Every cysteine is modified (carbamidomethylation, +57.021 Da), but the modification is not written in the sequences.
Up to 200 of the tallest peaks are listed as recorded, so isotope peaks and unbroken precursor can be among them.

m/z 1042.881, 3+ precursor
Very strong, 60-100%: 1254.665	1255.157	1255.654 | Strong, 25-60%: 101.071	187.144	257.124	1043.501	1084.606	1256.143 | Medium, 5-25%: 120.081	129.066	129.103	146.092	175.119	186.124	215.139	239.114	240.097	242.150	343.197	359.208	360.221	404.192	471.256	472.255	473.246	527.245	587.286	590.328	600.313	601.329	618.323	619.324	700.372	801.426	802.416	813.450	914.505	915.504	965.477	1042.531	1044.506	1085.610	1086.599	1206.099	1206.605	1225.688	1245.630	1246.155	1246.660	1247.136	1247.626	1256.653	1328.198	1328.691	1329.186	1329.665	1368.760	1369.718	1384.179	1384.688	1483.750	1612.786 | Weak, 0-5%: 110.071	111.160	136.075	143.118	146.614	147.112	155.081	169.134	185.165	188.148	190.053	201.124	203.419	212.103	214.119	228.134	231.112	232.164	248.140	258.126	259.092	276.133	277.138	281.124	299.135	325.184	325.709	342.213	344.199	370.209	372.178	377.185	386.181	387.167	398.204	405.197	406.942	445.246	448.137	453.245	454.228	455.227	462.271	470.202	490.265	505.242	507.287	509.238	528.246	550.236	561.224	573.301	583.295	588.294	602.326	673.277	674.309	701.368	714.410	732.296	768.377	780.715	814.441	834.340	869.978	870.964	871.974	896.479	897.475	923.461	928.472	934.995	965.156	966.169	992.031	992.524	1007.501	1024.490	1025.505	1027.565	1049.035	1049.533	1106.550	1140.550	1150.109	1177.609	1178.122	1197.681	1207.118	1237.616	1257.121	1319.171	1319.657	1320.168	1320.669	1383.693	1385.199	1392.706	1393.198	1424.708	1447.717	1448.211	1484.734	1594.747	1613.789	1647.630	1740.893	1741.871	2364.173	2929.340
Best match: TLQQFPGGSIDLQKEDNGIGILTLNNPSR at M+1
Posterior probability: 0.90
Chemical formula: C135H221N39O46
Organism: Homo sapiens
Observed mass: 3125.621 Da (M+1 peak)
Residues whose order the peaks leave open: T1-L2, P6-G7, G8-I10, D11-L12, K14-D16, N17-G18, G20-I21, P27-S28
Peak labels:
| m/z | ion |
|---|---|
| 175.119 | y1 |
| 359.208 | y3 |
| 473.246 | y4 |
| 587.286 | y5 |
| 700.372 | y6 |
| 801.426 | y7 |
| 914.505 | y8 |
| 1084.606 | y10 |
| 1197.681 | y11 |
| 1368.760 | y13 |
| 870.964 | y16++ |
| 934.995 | y17++ |
| 1049.035 | y19++ |
| 1177.609 | y22++ |
| 1254.665 | y24++ |
| 1328.198 | y25++ |
| 215.139 | b2 |
| 343.197 | b3 |
| 471.256 | b4 |
| 618.323 | b5 |
| 1106.550 | b21++ |
| 1246.155 | y24-NH3++ |
| 1319.171 | y25-H2O++ |
| 1383.693 | y26-NH3++ |
| 1447.717 | y27-NH3++ |
| 325.184 | b3-H2O |
| 453.245 | b4-H2O |
| 454.228 | b4-NH3 |
| 600.313 | b5-H2O |
| 187.144 | a2 |
| 590.328 | a5 |
| 155.081 | internal PG |
| 201.124 | internal SI |
| 212.103 | internal NP |
| 228.134 | internal LN |
| 242.150 | internal LQ |
| 248.140 | internal QF-CO |
| 257.124 | internal QQ |
| 276.133 | internal QF |
| 281.124 | internal NPS-H2O |
| 299.135 | internal NPS |
| 370.209 | internal LQQ |
| 404.192 | internal QQF |
| 527.245 | internal PGGSID |
| 101.071 | imm(Q) |
| 120.081 | imm(F) |
| 188.148 | a2 iso1 |
| 258.126 | internal QQ iso1 |
| 344.199 | b3 iso1 |
| 405.197 | internal QQF iso1 |
| 472.255 | b4 iso1 |
| 528.246 | internal PGGSID iso1 |
| 588.294 | y5 iso1 |
| 619.324 | b5 iso1 |
| 915.504 | y8 iso1 |
| 1049.533 | y19++ iso1 |
| 1085.610 | y10 iso1 |
| 1246.660 | y24-NH3++ iso1 |
| 1255.157 | y24++ iso1 |
| 1255.654 | y24++ iso2 |
| 1328.691 | y25++ iso1 |
| 1329.186 | y25++ iso2 |
| 1448.211 | y27-NH3++ iso1 |

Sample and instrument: Species: Homo sapiens. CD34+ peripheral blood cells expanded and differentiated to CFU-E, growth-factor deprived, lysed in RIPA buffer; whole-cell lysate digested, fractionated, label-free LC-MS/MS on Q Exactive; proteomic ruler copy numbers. The sample: strain: primary erythroid progenitor (CFU-E) cells; material: whole cell lysate; clinical group: healthy donor; treatment: unstimulated, growth factor deprived; method: label-free LC-MS/MS, Q Exactive. Enzymatic digestion was performed using trypsin. Fragmented using HCD.